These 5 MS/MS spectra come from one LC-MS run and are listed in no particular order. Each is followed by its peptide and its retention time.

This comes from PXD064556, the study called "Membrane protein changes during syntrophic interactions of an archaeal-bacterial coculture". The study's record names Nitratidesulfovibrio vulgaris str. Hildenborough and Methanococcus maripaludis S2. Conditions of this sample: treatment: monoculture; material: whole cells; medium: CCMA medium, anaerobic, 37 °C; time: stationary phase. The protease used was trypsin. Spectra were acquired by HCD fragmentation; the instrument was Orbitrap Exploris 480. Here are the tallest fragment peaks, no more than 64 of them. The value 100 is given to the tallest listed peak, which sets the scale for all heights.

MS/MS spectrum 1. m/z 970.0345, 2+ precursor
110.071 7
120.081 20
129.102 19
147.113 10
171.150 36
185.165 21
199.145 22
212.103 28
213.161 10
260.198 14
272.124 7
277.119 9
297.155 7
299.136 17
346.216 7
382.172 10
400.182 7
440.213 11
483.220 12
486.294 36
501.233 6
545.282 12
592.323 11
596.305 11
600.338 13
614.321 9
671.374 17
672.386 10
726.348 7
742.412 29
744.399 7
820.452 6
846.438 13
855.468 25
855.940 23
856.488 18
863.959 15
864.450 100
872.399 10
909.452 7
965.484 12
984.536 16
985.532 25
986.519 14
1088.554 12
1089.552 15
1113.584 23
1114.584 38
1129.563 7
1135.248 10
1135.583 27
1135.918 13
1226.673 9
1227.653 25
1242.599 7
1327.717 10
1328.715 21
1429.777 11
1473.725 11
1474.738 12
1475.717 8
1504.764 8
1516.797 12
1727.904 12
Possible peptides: {"IVPNSTTLEEIAANPEIK": "90%"}
Peak assignments: 129.102 = y1-18; 147.113 = y1; 185.165 = a2; 213.161 = b2; 260.198 = y2; 299.136 = int PNS; 400.182 = int PNST; 486.294 = y4; 501.233 = int PNSTT; 600.338 = y5; 614.321 = int PNSTTL; 671.374 = y6; 742.412 = y7; 984.536 = y9; 1113.584 = y10; 1226.673 = y11; 1327.717 = y12
Eluted at 33.0 min

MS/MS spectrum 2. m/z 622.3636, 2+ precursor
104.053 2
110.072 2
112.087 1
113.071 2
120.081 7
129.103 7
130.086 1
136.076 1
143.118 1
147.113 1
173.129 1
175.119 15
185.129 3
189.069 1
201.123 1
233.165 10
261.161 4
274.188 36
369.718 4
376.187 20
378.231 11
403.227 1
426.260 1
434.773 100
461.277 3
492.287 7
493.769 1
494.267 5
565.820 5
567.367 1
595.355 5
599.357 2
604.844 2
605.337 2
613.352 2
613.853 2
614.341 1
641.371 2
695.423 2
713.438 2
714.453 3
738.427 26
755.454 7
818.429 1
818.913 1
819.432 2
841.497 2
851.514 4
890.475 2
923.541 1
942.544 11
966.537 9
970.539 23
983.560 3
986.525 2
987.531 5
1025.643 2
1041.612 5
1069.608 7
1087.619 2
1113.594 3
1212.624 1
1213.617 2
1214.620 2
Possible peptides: {"LFDIPVREVR": "99%"}
Peak assignments: 112.087 = imm R-17; 120.081 = imm F; 175.119 = y1; 233.165 = a2; 261.161 = b2; 274.188 = y2; 369.718 = y6-17^2; 376.187 = b3; 378.231 = y6^2; 403.227 = y3; 426.260 = y7-17^2; 434.773 = y7^2; 492.287 = y8^2; 565.820 = y9^2; 613.352 = precursor-18^2; 613.853 = precursor-17^2; 641.371 = y5-17; 738.427 = y6-17; 755.454 = y6; 841.497 = b7; 851.514 = y7-17; 942.544 = a8; 966.537 = y8-17; 970.539 = b8; 983.560 = y8; 1041.612 = a9; 1069.608 = b9
Eluted at 27.6 min

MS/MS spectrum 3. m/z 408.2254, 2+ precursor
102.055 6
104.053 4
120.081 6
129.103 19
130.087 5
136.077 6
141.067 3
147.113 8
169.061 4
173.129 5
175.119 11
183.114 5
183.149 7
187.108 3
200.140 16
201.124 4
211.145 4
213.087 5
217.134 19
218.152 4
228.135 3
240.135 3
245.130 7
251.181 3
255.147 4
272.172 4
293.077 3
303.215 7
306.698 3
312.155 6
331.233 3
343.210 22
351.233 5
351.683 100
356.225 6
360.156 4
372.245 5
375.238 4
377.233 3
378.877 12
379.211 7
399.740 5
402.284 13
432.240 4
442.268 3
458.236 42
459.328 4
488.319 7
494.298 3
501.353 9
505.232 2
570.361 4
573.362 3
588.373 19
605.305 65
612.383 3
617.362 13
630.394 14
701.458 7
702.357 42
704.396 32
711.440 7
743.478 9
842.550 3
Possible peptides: {"IPFDAPR": "99%"}
Peak assignments: 120.081 = imm F; 175.119 = y1; 183.149 = a2; 211.145 = b2; 217.134 = int PF-28; 245.130 = int PF; 255.147 = y2-17; 272.172 = y2; 343.210 = y3; 351.683 = y6^2; 360.156 = int PFD; 458.236 = y4; 605.305 = y5; 702.357 = y6
Eluted at 19.5 min

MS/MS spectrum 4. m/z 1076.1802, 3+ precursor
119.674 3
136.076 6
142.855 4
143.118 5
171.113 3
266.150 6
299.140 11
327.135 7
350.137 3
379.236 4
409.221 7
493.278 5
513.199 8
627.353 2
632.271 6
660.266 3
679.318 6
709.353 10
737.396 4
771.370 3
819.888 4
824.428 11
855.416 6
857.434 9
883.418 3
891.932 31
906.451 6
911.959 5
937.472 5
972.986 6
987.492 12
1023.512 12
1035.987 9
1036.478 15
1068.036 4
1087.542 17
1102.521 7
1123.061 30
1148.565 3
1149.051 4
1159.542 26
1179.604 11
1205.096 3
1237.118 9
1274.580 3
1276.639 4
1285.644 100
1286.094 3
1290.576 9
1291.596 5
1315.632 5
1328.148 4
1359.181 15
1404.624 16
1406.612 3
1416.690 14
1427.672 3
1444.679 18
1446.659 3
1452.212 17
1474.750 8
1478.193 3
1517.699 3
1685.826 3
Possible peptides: {"GLTGNEMDIRLDEPPAINMGDYSTNISFR": "99%"}
Peak assignments: 136.076 = imm Y; 143.118 = a2; 171.113 = b2; 266.150 = int PPA; 379.236 = int PPAI; 409.221 = y3; 493.278 = int PPAIN; 737.396 = y6; 771.370 = b14^2; 819.888 = b15^2; 824.428 = y7; 855.416 = b16^2; 883.418 = y16-17^2; 891.932 = y16^2; 911.959 = b17^2; 987.492 = y8; 1102.521 = y9; 1148.565 = y20^2; 1159.542 = y10; 1205.096 = y21^2; 1290.576 = y11; 1315.632 = b12; 1328.148 = y23^2; 1404.624 = y12; 1416.690 = a13; 1444.679 = b13; 1478.193 = y26^2; 1517.699 = y13
Eluted at 38.3 min

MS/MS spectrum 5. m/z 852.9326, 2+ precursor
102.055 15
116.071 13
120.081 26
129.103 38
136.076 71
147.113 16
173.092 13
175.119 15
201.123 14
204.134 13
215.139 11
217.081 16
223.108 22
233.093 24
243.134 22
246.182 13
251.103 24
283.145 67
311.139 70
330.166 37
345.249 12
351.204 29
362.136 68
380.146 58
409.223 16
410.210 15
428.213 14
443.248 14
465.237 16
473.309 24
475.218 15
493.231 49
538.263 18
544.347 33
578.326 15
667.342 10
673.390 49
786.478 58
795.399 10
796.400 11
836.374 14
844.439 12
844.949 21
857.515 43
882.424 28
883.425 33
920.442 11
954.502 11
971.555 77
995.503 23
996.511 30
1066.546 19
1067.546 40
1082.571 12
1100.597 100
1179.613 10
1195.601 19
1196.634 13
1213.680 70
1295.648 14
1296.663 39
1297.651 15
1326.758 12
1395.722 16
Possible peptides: {"FYVTQALSESEVFGK": "99%"}
Peak assignments: 102.055 = imm E; 120.081 = imm F; 129.103 = y1-18; 136.076 = imm Y; 147.113 = y1; 204.134 = y2; 283.145 = a2; 311.139 = b2; 330.166 = int LSE; 351.204 = y3; 410.210 = b3; 795.399 = y7; 882.424 = y8; 995.503 = y9; 1066.546 = y10; 1295.648 = y12
Eluted at 36.5 min